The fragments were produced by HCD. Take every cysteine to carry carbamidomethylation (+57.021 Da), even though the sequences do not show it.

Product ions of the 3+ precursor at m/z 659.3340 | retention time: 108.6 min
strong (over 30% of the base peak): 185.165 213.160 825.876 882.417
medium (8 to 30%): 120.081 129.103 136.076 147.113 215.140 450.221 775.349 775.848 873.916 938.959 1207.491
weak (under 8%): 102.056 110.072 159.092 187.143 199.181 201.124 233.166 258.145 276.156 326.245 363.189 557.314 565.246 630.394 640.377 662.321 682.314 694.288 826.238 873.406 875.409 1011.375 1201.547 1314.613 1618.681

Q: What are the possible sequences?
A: VLLTWRPVGMEEDSSEK
Reliability: almost certain, 99%

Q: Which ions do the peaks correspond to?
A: 102.056 (imm. E); 129.103 (y1-H2O); 147.113 (y1); 159.092 (imm. W); 185.165 (a2); 187.143 (internal LT-CO); 213.160 (b2); 215.140 (internal LT); 258.145 (y2-H2O); 276.156 (y2); 326.245 (b3); 363.189 (y3); 450.221 (y4); 565.246 (y5); 682.314 (y12 2+); 694.288 (y6); 775.349 (y13 2+); 775.848 (y13 2+ M+1); 825.876 (y14 2+); 873.406 (y15-H2O 2+); 882.417 (y15 2+); 938.959 (y16 2+)

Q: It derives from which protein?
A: Brefeldin A-inhibited guanine nucleotide-exchange protein 2 (ARFGEF2, Q9Y6D5), residues 1485 to 1501.

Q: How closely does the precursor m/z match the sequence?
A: The calculated m/z comes out at 659.3313, for an error of +4.1 ppm.